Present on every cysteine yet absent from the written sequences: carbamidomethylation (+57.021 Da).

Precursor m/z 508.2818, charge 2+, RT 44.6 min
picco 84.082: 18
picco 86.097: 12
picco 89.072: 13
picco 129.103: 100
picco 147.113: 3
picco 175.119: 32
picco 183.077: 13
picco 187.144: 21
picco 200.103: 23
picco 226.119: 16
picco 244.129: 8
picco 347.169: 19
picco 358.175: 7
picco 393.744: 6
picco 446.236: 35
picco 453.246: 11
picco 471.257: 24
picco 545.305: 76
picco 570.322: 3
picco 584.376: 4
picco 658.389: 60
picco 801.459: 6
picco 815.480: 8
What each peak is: y1 = 175.12, y3 = 347.17, y4 = 446.24, y5 = 545.31, y6 = 658.39, y7 2+ = 393.74, b4 = 358.18, b5 = 471.26, b6 = 570.32, b5-H2O = 453.25, int DK = 244.13, imm(K-NH3) = 84.08, imm(L/I) = 86.10
What it could be: {"GGDKLVVGDR": "99%"}
PTMs: none
Theoretical neutral mass: 1014.5458 Da
Bond coverage: 6 of 9
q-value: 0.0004
Protein match: Beta sliding clamp (dnaN, P0A120)
Protein positions: 252-261
Protein's organism: Pseudomonas putida
Measured neutral mass: 1014.549 Da

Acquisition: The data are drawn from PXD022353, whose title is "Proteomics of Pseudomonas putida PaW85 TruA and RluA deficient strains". This sample is of Pseudomonas putida KT2440 origin. The sample: strain: PaW85 (KT2440 isogenic); material: whole cells; genotype: wild type; medium: M9 glucose + casamino acids; time: mid-log phase. Protein cleavage by trypsin. The peptides were measured on LTQ Orbitrap XL.